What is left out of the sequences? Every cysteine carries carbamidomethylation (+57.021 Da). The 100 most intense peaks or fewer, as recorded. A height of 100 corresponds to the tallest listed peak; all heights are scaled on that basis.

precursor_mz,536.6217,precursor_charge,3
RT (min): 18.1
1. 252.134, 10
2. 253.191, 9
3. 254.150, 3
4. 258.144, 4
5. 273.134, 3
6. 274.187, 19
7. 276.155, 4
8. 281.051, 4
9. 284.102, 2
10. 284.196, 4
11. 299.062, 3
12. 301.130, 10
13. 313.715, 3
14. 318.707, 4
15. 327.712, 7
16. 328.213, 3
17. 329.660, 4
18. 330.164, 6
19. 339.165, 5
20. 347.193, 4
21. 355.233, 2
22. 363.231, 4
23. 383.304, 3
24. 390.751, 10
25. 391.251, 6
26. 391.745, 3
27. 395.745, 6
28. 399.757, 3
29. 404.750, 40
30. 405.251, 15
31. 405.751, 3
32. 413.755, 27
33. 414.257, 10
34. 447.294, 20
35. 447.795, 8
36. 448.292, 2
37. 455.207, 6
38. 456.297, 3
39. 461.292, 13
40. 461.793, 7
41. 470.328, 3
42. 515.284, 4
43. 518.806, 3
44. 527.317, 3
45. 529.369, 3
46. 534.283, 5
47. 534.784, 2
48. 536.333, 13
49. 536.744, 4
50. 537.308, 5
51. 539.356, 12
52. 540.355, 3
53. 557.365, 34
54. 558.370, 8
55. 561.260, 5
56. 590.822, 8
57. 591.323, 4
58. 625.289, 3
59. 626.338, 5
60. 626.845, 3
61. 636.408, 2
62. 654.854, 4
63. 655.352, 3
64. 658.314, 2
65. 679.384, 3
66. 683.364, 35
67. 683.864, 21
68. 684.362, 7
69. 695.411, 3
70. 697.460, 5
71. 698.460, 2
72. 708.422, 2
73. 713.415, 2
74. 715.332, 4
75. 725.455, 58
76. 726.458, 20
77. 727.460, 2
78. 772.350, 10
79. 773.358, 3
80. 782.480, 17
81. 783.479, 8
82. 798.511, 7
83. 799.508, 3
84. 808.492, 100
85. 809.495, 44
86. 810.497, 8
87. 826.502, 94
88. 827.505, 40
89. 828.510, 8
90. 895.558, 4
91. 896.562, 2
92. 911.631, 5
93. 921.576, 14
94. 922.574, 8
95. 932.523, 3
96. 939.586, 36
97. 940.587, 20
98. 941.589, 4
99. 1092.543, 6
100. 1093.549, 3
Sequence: ELGGALRPVGPGDDVR
How sure: fairly high, 90%
Precursor mass error: +0.3 ppm; Intensity explained: 14%; Bond coverage: 9 of 15; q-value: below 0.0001; From protein: Metallo-beta-lactamase family protein (MXAN_2490, Q1D9G4); Position in protein: 94-109; Taxon: Myxococcus xanthus; Order not shown by the fragments: E1-L2, R7-V9, G12-D14, V15-R16
Fragment matches: y14(2+) (683.36), y14(2+) 13C (683.86), y2 (274.19), y11(2+) (590.82), y14(2+) 13C2 (684.36), y5 (561.26), y12(2+) (626.34), y10(2+) (534.28), b4-H2O (339.17), y13(2+) (654.85), y11(2+) 13C (591.32), y7 (715.33), y6(2+) (329.66), y13(2+) 13C (655.35), b10-H2O (932.52), y12(2+) 13C (626.85), b7-H2O (679.38), y10(2+) 13C (534.78), y6 (658.31)

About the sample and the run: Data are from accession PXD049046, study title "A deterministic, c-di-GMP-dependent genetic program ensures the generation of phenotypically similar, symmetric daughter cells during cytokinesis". Biological source: Myxococcus xanthus. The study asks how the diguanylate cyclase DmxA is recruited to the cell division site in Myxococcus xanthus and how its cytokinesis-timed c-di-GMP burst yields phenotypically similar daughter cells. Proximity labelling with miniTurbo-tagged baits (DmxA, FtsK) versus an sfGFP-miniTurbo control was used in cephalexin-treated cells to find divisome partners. Experimental condition: material: cells; treatment: biotin 100 µM and cephalexin 35 µg/ml; time: 4 h; medium: 1% CTT liquid medium; extract: streptavidin enrichment of biotinylated proteins, on-bead tryptic digest. The protein sample was treated with trypsin for digestion. Spectra were acquired by HCD fragmentation; the instrument was Orbitrap Exploris 480.